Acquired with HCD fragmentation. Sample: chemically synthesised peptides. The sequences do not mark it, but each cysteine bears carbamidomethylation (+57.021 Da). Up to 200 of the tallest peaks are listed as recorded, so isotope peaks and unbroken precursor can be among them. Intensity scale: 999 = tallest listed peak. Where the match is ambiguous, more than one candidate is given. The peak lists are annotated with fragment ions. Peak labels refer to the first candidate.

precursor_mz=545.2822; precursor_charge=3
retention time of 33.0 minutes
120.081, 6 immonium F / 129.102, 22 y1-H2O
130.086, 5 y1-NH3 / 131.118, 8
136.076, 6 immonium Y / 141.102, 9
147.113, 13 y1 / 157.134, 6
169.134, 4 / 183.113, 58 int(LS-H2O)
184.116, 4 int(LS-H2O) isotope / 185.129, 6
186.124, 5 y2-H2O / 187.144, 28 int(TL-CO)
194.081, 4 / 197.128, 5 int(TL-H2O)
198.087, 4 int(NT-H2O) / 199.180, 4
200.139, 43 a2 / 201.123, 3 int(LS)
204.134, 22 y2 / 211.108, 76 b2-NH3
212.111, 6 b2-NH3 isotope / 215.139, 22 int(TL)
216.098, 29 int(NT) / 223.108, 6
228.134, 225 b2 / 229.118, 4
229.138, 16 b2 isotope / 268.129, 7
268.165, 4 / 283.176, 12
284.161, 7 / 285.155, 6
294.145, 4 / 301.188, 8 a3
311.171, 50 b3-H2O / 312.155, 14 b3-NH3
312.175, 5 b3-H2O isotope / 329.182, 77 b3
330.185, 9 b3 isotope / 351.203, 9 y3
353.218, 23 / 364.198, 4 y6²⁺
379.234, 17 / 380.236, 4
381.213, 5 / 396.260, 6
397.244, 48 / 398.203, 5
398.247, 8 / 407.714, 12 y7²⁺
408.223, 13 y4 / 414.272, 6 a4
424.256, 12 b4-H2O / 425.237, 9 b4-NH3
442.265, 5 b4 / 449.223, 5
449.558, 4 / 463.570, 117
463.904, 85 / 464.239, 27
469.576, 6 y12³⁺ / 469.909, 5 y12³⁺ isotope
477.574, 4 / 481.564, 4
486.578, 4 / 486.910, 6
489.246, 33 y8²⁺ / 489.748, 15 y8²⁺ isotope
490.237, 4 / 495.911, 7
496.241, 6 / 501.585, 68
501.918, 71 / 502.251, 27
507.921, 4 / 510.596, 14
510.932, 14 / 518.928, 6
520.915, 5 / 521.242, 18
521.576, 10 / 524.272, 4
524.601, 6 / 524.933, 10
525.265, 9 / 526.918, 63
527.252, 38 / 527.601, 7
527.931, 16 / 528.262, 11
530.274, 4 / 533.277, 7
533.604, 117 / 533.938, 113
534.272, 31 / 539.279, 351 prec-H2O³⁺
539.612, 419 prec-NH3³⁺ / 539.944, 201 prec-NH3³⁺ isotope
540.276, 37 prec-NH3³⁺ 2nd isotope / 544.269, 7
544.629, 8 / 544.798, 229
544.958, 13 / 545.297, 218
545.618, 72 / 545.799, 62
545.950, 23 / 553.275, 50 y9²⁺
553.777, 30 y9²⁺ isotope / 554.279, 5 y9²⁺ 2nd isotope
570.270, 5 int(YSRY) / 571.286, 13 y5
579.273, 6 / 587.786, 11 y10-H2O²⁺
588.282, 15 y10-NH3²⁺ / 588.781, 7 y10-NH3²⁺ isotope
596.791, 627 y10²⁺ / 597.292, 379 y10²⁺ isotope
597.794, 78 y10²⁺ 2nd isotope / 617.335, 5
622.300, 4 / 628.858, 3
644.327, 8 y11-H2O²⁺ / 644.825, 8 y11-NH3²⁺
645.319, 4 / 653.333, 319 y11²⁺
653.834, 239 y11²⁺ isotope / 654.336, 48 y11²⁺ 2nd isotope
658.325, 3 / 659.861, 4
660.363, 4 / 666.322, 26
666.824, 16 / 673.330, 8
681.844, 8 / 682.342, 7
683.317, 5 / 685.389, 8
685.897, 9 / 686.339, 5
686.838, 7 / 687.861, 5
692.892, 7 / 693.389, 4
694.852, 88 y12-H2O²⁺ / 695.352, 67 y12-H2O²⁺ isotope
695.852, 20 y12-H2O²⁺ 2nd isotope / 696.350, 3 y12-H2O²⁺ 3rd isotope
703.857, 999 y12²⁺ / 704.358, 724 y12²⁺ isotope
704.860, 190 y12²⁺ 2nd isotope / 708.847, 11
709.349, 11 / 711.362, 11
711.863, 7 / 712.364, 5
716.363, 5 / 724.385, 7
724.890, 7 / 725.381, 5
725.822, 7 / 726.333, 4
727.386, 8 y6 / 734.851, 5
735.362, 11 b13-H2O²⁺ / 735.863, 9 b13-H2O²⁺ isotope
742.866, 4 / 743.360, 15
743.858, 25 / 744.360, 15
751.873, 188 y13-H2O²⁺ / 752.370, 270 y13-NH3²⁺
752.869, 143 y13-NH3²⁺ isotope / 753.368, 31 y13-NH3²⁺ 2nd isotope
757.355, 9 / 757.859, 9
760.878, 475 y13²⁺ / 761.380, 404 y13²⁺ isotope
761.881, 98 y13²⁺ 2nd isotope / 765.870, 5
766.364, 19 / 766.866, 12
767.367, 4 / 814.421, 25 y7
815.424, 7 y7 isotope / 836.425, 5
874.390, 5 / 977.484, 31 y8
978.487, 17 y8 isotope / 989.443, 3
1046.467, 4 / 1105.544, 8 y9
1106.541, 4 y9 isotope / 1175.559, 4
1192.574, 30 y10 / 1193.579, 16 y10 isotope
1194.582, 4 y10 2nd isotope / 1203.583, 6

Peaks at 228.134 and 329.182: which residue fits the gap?
gap=101.048; residue=threonine (T); residue mass=101.048

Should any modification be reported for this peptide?
No, nothing to report.

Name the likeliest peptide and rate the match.
- LNTLSQYSRYGFGK (very strong, 99%)